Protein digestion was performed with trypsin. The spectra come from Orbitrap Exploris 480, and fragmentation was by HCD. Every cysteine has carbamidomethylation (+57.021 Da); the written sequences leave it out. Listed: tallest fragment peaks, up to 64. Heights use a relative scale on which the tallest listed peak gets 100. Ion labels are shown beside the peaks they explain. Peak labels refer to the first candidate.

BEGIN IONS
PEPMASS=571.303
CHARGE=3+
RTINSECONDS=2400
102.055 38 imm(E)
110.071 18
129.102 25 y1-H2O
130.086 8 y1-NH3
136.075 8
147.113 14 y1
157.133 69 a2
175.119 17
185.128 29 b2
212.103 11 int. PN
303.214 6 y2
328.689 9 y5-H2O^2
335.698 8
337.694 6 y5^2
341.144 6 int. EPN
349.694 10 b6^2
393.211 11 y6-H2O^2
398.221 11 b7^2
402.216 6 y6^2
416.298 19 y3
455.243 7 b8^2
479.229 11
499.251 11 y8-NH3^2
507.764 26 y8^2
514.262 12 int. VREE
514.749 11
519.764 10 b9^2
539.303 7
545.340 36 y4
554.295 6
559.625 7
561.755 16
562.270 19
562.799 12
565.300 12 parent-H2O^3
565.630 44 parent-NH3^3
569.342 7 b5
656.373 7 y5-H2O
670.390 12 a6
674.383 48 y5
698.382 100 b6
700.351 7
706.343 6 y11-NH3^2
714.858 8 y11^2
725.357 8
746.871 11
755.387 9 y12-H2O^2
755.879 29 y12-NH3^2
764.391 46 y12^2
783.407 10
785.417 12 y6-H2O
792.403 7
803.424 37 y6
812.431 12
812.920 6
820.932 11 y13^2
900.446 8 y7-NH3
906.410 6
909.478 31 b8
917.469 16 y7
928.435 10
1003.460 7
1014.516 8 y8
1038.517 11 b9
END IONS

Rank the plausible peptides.
ALVREEPNEEELRK (confidence 0.99)

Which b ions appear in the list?
b2, b5, b6, b7, b8 and b9.

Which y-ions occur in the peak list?
y1, y2, y3, y4, y5, y6, y7, y8, y11, y12 and y13.